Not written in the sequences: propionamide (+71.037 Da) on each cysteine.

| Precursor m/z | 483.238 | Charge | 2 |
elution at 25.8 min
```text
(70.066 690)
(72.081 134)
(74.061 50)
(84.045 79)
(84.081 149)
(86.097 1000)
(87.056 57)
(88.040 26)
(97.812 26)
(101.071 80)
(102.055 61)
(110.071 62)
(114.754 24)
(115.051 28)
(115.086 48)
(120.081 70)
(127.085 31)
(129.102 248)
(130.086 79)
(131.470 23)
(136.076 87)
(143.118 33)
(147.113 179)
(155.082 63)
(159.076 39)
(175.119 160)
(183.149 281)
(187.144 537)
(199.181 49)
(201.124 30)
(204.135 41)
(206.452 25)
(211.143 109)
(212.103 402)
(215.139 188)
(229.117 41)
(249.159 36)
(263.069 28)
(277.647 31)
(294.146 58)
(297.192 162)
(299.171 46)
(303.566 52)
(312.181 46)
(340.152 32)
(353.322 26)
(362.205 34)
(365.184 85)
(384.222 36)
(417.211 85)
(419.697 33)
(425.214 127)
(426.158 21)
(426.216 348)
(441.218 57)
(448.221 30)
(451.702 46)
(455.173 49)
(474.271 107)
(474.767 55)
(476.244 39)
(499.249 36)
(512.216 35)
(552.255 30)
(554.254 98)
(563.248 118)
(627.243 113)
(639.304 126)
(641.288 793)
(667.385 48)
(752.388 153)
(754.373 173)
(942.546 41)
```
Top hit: GGPLSESYR (very strong, 99%)
Modified residues: none; Monoisotopic mass: 964.4614 Da; Matched intensity: 54%; Cleavages seen: 6 of 8
Ions assigned:
  70.066 imm. P
  84.045 imm. E-H2O
  86.097 imm. L/I
  87.056 a2
  102.055 imm. E
  115.051 b2
  127.085 int(GP-CO)
  136.076 imm. Y
  155.082 int(GP)
  175.119 y1
  183.149 int(PL-CO)
  201.124 int(LS)
  211.143 int(PL)
  212.103 b3
  417.211 y7-H2O^2+
  425.214 y3
  426.216 y7^2+
  554.254 y4
  641.288 y5
  754.373 y6

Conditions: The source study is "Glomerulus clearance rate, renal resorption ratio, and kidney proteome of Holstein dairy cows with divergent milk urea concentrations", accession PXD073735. The biological material was derived from Bos taurus. Experimental condition: strain: German Holstein; material: kidney cortex and medulla; medium: total mixed ration, 15% crude protein. Cleaved with trypsin. Acquired on Q Exactive HF.